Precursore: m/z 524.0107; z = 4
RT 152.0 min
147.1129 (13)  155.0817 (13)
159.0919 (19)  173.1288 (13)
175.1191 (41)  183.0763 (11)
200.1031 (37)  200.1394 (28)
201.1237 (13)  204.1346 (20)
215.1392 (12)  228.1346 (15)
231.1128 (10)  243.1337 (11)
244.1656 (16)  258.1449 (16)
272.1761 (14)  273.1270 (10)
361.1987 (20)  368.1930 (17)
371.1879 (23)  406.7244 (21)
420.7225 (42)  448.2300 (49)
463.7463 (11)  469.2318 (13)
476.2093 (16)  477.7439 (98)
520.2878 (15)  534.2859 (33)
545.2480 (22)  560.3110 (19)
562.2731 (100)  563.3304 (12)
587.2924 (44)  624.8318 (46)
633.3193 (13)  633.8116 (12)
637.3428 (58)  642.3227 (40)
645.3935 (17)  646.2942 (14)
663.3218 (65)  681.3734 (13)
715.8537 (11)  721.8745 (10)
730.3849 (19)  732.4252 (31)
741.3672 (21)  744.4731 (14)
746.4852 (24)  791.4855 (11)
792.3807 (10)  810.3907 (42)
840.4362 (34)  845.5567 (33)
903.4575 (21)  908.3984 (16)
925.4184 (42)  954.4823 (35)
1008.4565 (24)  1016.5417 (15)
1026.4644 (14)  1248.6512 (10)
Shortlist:
1. KTHGYPGVNITDFTNSWR	99%
Cleavages seen: 12 of 17
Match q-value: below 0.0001
Source protein: Karst, isoform E (kst, A8JNJ6)
Species: Drosophila melanogaster
Measured neutral mass: 2092.014 Da
Order taken from the database: K1-Y5, P6-G7
Interpreted peaks:
  155.0817 PG internal
  159.0919 W immonium
  175.1191 y1
  200.1394 NI-CO internal
  215.1392 IT internal
  228.1346 NI internal
  273.1270 y4-NH3++
  361.1987 y2
  368.1930 PGVN internal
  371.1879 b7++
  420.7225 b8++
  448.2300 y3
  469.2318 b9-NH3++
  477.7439 b9++
  534.2859 b10++
  545.2480 y4-NH3
  562.2731 y4
  587.2924 b5
  633.3193 b12-H2O++
  633.8116 b12-NH3++
  642.3227 b12++
  646.2942 y5-NH3
  663.3218 y5
  715.8537 b13++
  741.3672 b7
  792.3807 y6-H2O
  810.3907 y6
  840.4362 b8
  908.3984 y7-NH3
  925.4184 y7
  954.4823 b9
  1008.4565 y8-H2O
  1026.4644 y8

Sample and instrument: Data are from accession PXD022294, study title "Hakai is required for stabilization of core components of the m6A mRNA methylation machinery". Taxonomy: Drosophila melanogaster. Experimental condition: strain: S2R+; material: cells; genotype: control knockdown (lacZ dsRNA). Proteolysis was carried out with trypsin. Spectra were acquired by HCD fragmentation; the instrument was Q Exactive Plus.